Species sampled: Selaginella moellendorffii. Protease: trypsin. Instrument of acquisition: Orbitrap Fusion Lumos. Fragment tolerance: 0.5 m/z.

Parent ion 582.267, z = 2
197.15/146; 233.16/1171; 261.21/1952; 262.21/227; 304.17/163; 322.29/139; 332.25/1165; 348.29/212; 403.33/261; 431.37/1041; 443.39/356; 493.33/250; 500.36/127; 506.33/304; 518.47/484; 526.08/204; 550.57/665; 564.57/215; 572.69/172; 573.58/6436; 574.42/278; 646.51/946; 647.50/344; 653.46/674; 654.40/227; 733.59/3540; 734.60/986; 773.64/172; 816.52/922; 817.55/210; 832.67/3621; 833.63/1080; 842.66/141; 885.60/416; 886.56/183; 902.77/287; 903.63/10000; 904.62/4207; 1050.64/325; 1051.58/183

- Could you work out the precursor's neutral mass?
  In daltons, 1162.519, from (m/z − 1.00728) × 2.

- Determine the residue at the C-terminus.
  Lysine, i.e. K.

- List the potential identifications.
  LFSYFDEDK
Conf.: near certain
Lower-ranked matches: -

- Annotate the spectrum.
  y4 = 506.33, y5 = 653.46, y6 = 816.52, y7 = 903.63, y8 = 1050.64, y8^2 = 526.08, b2 = 261.21, b3 = 348.29, y7-H2O^2 = 443.39, b4-H2O = 493.33, precursor-H2O^2 = 573.58, y5+i = 654.40, y6+i = 817.55, y7+i = 904.62, y8+i = 1051.58

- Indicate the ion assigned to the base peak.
  Ion: y7. m/z: 903.63. Corresponds to the last 7 residues (SYFDEDK), charge 1+.

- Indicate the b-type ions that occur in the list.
  b2 and b3.

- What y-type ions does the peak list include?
  y4, y5, y6, y7 and y8.